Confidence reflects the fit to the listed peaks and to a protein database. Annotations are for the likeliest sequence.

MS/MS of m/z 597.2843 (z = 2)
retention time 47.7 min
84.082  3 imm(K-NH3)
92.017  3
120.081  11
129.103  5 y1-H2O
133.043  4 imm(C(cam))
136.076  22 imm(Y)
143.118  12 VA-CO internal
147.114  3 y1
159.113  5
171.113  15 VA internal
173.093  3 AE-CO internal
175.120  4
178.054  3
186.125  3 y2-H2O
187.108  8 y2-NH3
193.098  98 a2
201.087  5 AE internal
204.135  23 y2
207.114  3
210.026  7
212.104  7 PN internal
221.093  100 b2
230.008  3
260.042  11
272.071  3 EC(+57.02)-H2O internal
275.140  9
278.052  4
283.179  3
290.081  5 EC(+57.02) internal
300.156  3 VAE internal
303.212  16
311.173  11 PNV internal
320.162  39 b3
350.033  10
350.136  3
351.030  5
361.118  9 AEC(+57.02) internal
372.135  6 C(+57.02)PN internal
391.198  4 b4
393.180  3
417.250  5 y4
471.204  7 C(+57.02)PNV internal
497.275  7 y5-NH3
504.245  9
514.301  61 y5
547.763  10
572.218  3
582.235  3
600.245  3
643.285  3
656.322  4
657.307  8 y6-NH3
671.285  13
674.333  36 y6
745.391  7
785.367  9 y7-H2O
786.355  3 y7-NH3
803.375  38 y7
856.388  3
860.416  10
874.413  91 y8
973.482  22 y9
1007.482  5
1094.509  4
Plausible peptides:
#1 GYVAEC(+57.02)PNVGK, 0.99
Calculated monoisotopic mass: 1192.5547 Da
Residues whose order the peaks leave open: G1-Y2, N8-V9
Probable second peptide in the scan: VSFDTEPDKR [z=2] - y1 175.120, y6 745.391, y7 860.416, y8 1007.482, y9 1094.509

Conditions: Cleaved with trypsin. Which instrument? Q Exactive.